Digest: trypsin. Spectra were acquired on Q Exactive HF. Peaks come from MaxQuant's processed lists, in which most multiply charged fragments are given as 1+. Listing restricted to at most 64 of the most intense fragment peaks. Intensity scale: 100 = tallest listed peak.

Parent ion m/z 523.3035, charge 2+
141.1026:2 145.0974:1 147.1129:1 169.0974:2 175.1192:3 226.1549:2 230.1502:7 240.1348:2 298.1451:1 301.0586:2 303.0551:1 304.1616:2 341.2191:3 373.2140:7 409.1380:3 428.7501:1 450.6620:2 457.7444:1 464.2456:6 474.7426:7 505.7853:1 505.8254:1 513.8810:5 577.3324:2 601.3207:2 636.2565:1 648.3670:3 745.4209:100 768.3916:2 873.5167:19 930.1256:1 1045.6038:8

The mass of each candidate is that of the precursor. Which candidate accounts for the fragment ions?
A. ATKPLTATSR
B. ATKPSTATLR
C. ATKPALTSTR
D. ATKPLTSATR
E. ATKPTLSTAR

Answer: C

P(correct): 99%
Fragment assignments:
- y1, 175.1192
- y4, 464.2456
- y5, 577.3324
- y6, 648.3670
- y7, 745.4209
- y7(2+), 373.2140
- y8, 873.5167
- y8-NH3(2+), 428.7501
- a2, 145.0974
- p, 1045.6038
- internal PA-CO, 141.1026
- internal PA, 169.0974
- internal KP, 226.1549
- internal TK, 230.1502